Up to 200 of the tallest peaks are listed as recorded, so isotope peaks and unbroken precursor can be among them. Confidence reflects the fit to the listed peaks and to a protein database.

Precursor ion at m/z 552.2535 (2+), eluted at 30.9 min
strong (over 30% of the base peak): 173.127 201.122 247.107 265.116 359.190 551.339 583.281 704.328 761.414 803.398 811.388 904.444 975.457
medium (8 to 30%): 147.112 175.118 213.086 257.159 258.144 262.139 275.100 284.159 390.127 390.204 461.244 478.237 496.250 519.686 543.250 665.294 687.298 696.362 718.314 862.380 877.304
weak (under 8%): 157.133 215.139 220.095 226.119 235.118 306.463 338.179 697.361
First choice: EYDLSHPDK (very high)
Modifications: none; Formula: C48H70N12O18; Theoretical neutral mass: 1102.4931 Da; Share of listed intensity explained: 37%; Measured neutral mass: 1102.492 Da; Order not shown by the fragments: E1-Y2
Labelled peaks: y1 147.112 | y2 262.139 | a2 265.116 | b2-H2O 275.100 | int. LSH 338.179 | y3 359.190 | b3-H2O 390.127 | y4-H2O 478.237 | y4 496.250 | precursor-H2O++ 543.250 | y5 583.281 | y6 696.362 | y6 isotope 697.361 | y7 811.388

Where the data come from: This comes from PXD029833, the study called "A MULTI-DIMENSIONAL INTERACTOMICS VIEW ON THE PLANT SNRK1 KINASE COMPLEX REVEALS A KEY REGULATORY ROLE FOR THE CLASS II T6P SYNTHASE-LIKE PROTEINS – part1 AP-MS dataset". Organism: Arabidopsis thaliana. The enzyme used for digestion was trypsin.